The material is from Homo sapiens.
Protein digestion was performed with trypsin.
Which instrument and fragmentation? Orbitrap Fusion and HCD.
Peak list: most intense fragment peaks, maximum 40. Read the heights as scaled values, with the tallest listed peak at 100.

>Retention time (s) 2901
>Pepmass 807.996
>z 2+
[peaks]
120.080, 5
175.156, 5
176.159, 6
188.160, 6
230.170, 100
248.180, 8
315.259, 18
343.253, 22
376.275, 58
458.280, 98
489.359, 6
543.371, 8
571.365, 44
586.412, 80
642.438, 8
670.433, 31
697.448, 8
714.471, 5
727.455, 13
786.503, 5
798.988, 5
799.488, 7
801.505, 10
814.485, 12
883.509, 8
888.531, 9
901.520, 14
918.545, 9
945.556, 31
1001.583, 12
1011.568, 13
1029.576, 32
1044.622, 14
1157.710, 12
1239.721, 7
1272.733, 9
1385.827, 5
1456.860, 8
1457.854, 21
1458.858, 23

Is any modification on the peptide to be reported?
Yes, this peptide has a TMT 6/10/11-plex tag on the N-terminus and a TMT 6/10/11-plex tag on K11.

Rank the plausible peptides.
[TMT6plex]-LDLVGSSQPIK[TMT6plex]
Conf.: 0.99

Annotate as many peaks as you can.
y1 (376.28), y2 (489.36), y3 (586.41), y4 (714.47), y5 (801.51), y6 (888.53), y7 (945.56), y8 (1044.62), y9 (1157.71), y10 (1272.73), b1 (343.25), b2 (458.28), b3 (571.37), b4 (670.43), b5 (727.46), b6 (814.49), b7 (901.52), b8 (1029.58), b10 (1239.72), y4-NH3 (697.45), b7-H2O (883.51), b8-H2O (1011.57), a1 (315.26), a3 (543.37), a4 (642.44), a8 (1001.58), prec-H2O++ (798.99), prec-NH3++ (799.49), cleaved tag (230.17)

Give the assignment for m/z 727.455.
That's b5 at m/z 727.455, in other words the first 5 residues (LDLVG), charge 1+.

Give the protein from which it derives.
Ubiquitin carboxyl-terminal hydrolase 24 (USP24, Q9UPU5), residues 1346 to 1356.